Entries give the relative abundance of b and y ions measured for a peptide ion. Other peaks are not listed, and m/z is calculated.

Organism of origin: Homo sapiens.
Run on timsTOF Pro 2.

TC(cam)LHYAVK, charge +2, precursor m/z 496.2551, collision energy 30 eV
375.1697	100	b3
480.2816	97	y4
512.2286	87	b4
617.3406	54	y5
675.2919	69	b5
730.4246	12	y6
746.3290	91	b6
845.3975	50	b7
890.4553	73	y7

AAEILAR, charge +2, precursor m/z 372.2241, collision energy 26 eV
246.1561	39	y2
272.1241	23	b3
359.2401	48	y3
472.3242	50	y4
601.3668	100	y5
672.4039	25	y6

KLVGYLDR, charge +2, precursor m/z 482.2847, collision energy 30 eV
290.1459	17	y2
341.2547	10	b3
403.2299	17	y3
566.2933	2	y4
623.3148	47	y5
722.3832	100	y6
789.4505	13	b7
835.4672	27	y7

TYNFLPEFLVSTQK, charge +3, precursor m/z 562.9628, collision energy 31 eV
275.1714	25	y2
376.2191	20	y3
379.1612	65	b3
463.2511	100	y4
524.7873	46	y9++
526.2296	32	b4
562.3195	47	y5
639.3137	50	b5
675.4036	50	y6
736.3665	22	b6
822.4720	27	y7
865.4091	29	b7
951.5146	12	y8
1012.4775	41	b8
1048.5674	29	y9
1161.6514	24	y10

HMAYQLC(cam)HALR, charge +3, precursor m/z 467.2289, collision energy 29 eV
269.1067	63	b2
340.1438	100	b3
359.2401	57	y3
496.2990	49	y4
503.2071	52	b4
566.2900	66	y9++
631.2657	40	b5
656.3297	43	y5
744.3497	51	b6
769.4138	46	y6
897.4724	67	y7
904.3804	37	b7